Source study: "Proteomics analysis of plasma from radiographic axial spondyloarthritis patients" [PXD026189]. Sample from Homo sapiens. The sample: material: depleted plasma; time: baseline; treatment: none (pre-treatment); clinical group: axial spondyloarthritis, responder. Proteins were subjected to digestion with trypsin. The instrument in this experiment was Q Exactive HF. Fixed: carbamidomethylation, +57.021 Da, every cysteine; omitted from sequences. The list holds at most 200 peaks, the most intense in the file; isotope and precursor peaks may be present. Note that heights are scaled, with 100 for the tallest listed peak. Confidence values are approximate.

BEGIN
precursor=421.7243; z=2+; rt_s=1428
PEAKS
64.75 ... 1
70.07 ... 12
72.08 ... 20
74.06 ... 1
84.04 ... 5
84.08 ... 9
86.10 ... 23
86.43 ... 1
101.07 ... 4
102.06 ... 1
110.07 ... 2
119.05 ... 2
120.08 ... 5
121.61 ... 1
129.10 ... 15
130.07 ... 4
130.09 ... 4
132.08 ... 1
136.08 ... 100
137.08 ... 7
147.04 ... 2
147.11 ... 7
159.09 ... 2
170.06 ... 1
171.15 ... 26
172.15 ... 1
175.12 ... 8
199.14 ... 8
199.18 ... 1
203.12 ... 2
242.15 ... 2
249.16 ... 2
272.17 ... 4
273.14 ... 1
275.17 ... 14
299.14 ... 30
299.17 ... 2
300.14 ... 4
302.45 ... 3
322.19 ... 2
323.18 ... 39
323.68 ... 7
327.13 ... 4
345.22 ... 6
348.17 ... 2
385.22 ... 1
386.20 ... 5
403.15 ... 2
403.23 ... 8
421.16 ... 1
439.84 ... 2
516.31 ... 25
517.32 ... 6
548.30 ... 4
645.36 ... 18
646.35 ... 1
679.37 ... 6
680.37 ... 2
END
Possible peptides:
  YYLQGAK, probability 99%
Modifications: none
Calculated monoisotopic mass: 841.4334 Da
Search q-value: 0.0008
Protein: Inter-alpha-trypsin inhibitor heavy chain H4 (ITIH4, Q14624)
Position in protein: 627-633
Species: Homo sapiens
Precursor neutral mass: 841.434 Da
Stretches of unproven order: G5-A6
Peak labels: 84.04 [Q-NH3 immonium] | 84.08 [K-NH3 immonium] | 86.10 [L/I immonium] | 101.07 [Q immonium] | 129.10 [y1-H2O] | 130.09 [y1-NH3] | 136.08 [Y immonium] | 137.08 [Y immonium M+1] | 147.11 [y1] | 242.15 [internal LQ] | 275.17 [y3] | 299.14 [a2] | 299.17 [internal LQG] | 300.14 [a2 M+1] | 327.13 [b2] | 385.22 [y4-H2O] | 386.20 [y4-NH3] | 403.23 [y4] | 516.31 [y5] | 517.32 [y5 M+1] | 679.37 [y6] | 680.37 [y6 M+1]